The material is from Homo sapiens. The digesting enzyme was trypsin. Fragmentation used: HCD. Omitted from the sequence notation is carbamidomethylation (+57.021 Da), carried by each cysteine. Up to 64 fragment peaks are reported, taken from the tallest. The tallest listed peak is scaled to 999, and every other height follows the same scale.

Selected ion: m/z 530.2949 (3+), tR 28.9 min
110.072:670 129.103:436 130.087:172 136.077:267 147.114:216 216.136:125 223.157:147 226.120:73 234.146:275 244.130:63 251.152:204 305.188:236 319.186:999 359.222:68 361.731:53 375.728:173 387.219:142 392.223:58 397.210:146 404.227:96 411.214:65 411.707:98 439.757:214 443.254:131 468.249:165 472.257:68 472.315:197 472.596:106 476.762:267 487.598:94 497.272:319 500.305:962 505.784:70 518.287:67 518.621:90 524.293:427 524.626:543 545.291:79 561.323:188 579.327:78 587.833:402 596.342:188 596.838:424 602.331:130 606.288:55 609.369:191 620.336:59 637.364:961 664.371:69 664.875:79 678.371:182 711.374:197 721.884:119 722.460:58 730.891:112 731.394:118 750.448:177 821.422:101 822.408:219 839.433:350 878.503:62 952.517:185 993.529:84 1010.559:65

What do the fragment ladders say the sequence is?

Precursor m/z 530.2949 at 3+ works out to 1587.863 Da neutral mass.

Stepping through the y ions from the C-terminus, beginning from water plus a proton (19.018):
y1 147.114: +128.096 = K
y2 234.146: +87.032 = S
y3 397.210: +163.064 = Y
y4 468.249: +71.039 = A
y5 596.342: +128.093 = K
y6 711.374: +115.032 = D
y7 839.433: +128.059 = Q
y8 952.517: +113.084 = L/I
From: last y ion; to: whole peptide (MH+); difference: 636.35 = a stretch that the mass alone does not identify

The b ladder begins at 1.007 (a proton) and is read from the N-terminus:
b 387.219: +386.212 = a stretch that the mass alone does not identify
b 500.305: +113.086 = L/I
b 637.364: +137.059 = H
b 750.448: +113.084 = L/I
b 878.503: +128.055 = Q
b 993.529: +115.026 = D

Combined: <gap 386.212>LHLQDKAYSK. These steps give only the mass of each gap. L stands for leucine or isoleucine, which have the same mass.

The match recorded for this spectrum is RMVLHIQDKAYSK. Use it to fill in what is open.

386.212 Da is RMV, whose residues add up to 386.210.
Its calculated mass is 1587.856 Da, and the precursor gives 1587.863.

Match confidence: secure, 99%
Assignments: 110.072 [imm(H)]; 129.103 [y1-18]; 130.087 [y1-17]; 136.077 [imm(Y)]; 147.114 [y1]; 216.136 [y2-18]; 223.157 [LH-28 internal]; 234.146 [y2]; 244.130 [DK internal]; 251.152 [LH internal]; 319.186 [b5^2]; 359.222 [a3]; 375.728 [b6^2]; 387.219 [b3]; 397.210 [y3]; 411.214 [y7-18^2]; 411.707 [y7-17^2]; 439.757 [b7^2]; 468.249 [y4]; 476.762 [y8^2]; 497.272 [b8^2]; 500.305 [b4]; 524.293 [parent-18^3]; 524.626 [parent-17^3]; 545.291 [y9^2]; 561.323 [b9^2]; 587.833 [b10-18^2]; 596.342 [y5]; 596.838 [b10^2]; 609.369 [a5]; 620.336 [b5-17]; 637.364 [b5]; 678.371 [b11^2]; 711.374 [y6]; 721.884 [b12^2]; 750.448 [b6]; 821.422 [y7-18]; 822.408 [y7-17]; 839.433 [y7]; 878.503 [b7]; 952.517 [y8]; 993.529 [b8]